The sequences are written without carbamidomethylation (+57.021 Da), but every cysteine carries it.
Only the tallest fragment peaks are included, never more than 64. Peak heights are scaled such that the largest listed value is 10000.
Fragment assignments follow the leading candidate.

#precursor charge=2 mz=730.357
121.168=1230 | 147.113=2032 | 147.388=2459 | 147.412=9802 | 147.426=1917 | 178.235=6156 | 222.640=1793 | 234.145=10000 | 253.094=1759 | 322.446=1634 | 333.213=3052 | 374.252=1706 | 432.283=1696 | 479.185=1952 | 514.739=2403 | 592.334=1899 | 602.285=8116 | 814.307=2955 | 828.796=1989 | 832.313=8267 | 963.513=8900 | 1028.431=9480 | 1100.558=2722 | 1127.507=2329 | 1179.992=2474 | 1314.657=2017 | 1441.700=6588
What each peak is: 147.113 y1 +K | 234.145 y2 +S | 333.213 y3 +V | 432.283 y4 +V | 963.513 y9 | 832.313 b7 | 1028.431 b9 +PV | 1127.507 b10 +V | 479.185 b4-18 | 814.307 b7-18 | 253.094 internal HN(deam)
Peptide: ETEHN(deam)GYPVVVSK
Confidence in the match: 90%
Modified residues: deamidation on N5; Chemical formula: C64H98N16O23; Calculated monoisotopic mass: 1458.6991 Da; Bond coverage: 6 of 12; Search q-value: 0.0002; Stretches of unproven order: E1-H4, N5-Y7, P8-V9

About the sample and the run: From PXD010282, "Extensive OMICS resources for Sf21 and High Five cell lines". Organisms in this study: Spodoptera frugiperda and Trichoplusia ni. Sample details: strain: High Five; material: cells; extract: tryptic peptides, high pH reversed-phase prefractionated; method: MaxQuant Andromeda peak list, HCD FTMS. Protease used: trypsin. The peak lists were processed by MaxQuant, which moves fragments of known charge to their 1+ m/z.